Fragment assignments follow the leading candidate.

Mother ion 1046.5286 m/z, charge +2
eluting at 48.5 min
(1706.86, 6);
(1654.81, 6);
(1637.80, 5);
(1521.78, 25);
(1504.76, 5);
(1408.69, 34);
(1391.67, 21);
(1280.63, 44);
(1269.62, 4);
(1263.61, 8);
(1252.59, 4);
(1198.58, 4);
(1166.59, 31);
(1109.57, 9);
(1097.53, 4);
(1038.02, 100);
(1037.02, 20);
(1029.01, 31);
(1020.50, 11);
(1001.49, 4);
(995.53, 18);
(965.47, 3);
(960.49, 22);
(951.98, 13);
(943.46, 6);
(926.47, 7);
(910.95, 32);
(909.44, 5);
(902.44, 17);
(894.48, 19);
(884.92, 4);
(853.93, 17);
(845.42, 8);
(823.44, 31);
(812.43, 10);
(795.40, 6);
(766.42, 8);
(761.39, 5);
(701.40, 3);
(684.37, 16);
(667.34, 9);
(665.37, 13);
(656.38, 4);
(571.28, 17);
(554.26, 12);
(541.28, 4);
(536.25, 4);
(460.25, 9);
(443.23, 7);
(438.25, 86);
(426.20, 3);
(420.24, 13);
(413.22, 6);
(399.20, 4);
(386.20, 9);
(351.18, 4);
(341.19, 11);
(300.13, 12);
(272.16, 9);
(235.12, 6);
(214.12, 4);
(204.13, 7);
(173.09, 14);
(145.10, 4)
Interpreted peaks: 341.19 y3, 438.25 y4, 665.37 y6, 766.42 y7, 823.44 y8, 894.48 y9, 995.53 y10, 1109.57 y11, 1166.59 y12, 1280.63 y13, 1408.69 y14, 1521.78 y15, 761.39 y15^2, 1706.86 y17, 853.93 y17^2, 910.95 y18^2, 960.49 y19^2, 173.09 b2, 272.16 b3, 386.20 b4, 443.23 b5, 571.28 b6, 684.37 b7, 812.43 b8, 926.47 b9, 1097.53 b11, 1198.58 b12, 1269.62 b13, 1654.81 b17, 420.24 y4-H2O, 1263.61 y13-NH3, 1391.67 y14-NH3, 1504.76 y15-NH3, 845.42 y17-NH3^2, 902.44 y18-NH3^2, 951.98 y19-NH3^2, 426.20 b5-NH3, 554.26 b6-NH3, 667.34 b7-NH3, 795.40 b8-NH3, 909.44 b9-NH3, 965.47 b10-H2O, 1252.59 b13-NH3, 1637.80 b17-NH3, 145.10 a2, 656.38 a7, 1038.02 precursor-NH3^2, 214.12 int(VN), 235.12 int(PH), 300.13 int(NGQ), 399.20 int(VNGQ), 413.22 int(NGQL)
Proposed peptides:
1. TAVNGQLQNGNTAGTNLPHGK: 0.99
PTMs: none
Elemental formula: C86H142N30O31
Precursor error: -1.5 ppm
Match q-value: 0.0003

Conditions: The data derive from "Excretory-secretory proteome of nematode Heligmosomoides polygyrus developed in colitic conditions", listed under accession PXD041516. Derived from Heligmosomoides polygyrus bakeri. L4 larvae collected 6 days post infection, cultured in vitro by sex; excretory-secretory proteins trypsin digested; LC-MS/MS on LTQ Orbitrap Elite (HCD); Mascot search against NCBInr Nematoda. Sample conditions: material: excretory-secretory products; time: L4 stage (6 days post infection). Enzymatic digestion was performed using trypsin. Data were collected on LTQ Orbitrap Elite.